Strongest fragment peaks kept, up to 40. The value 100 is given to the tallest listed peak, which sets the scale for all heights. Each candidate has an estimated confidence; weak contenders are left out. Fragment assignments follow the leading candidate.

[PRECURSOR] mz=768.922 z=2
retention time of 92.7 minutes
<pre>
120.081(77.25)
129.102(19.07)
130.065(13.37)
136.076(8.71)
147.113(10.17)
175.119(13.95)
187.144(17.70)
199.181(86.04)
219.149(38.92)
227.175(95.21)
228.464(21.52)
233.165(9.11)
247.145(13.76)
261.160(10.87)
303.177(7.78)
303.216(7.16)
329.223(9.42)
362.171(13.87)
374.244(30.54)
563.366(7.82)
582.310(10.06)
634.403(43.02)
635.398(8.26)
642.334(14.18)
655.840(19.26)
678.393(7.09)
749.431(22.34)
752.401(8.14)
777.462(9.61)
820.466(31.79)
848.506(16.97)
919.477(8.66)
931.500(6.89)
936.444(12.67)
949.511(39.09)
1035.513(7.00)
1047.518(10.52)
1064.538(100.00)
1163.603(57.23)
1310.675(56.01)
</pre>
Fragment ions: y1 +K = 147.113, y2 +R = 303.216, y4 +FL = 563.366, y5 +A = 634.403, y6 +D = 749.431, y7 +A = 820.466, y8 +E = 949.511, y9 +D = 1064.538, y10 +V = 1163.603, y10^2+ = 582.310, y11 +F = 1310.675, y11^2+ = 655.840, b2 +LL = 227.175, b3 +F = 374.244, y1-H2O = 129.102, y8-H2O = 931.500, y9-NH3 = 1047.518, a2 = 199.181, int(FV-CO) = 219.149, int(LF-CO) = 233.165, int(FV) = 247.145, int(LF) = 261.160, int(FVD) = 362.171, immonium F = 120.081
ID: LLFVDEADAFLRK [99%]
Mods: none
Molecular formula: C72H113N17O20
Monoisotopic mass: 1535.8348 Da
Share of listed intensity explained: 82%
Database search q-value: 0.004

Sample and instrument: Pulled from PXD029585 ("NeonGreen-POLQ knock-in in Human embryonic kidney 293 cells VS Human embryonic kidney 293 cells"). Species of origin: Homo sapiens. Conditions of this sample: strain: HEK-293T; material: nuclear extract; extract: mNeonGreen-Trap immunoprecipitation. enzyme=trypsin. Instrument: Orbitrap Exploris 480 (fragmentation by HCD).